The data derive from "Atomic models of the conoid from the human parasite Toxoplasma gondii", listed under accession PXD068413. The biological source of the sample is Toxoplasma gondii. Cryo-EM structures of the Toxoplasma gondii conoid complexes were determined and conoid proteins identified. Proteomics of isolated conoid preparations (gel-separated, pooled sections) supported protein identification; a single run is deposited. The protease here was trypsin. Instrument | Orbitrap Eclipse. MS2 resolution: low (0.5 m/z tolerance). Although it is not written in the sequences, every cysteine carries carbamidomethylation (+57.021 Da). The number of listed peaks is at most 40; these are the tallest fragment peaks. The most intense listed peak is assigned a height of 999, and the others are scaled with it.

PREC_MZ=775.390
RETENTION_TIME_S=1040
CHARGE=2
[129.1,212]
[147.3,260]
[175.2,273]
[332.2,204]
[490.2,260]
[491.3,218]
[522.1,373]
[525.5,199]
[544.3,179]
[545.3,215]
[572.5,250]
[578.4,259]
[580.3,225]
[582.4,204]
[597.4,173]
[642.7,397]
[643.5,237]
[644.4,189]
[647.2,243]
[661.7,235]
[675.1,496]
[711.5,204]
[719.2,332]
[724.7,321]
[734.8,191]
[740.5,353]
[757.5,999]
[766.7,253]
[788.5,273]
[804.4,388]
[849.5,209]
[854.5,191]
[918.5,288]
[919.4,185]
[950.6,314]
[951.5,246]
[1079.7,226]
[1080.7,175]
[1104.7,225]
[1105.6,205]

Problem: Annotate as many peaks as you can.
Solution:
y1 +K: 147.3
y3 +NA: 332.2
y8: 849.5
y9 +T: 950.6
y10 +E: 1079.7
y13(2+) +NDK: 719.2
y1-H2O: 129.1
b5-H2O: 582.4
a5: 572.5
y6 or y12(2+): 661.7
precursor-H2O(2+): 766.7
y10 13C: 1080.7

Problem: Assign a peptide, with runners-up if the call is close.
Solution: INDKETTSLTDNAK, 99%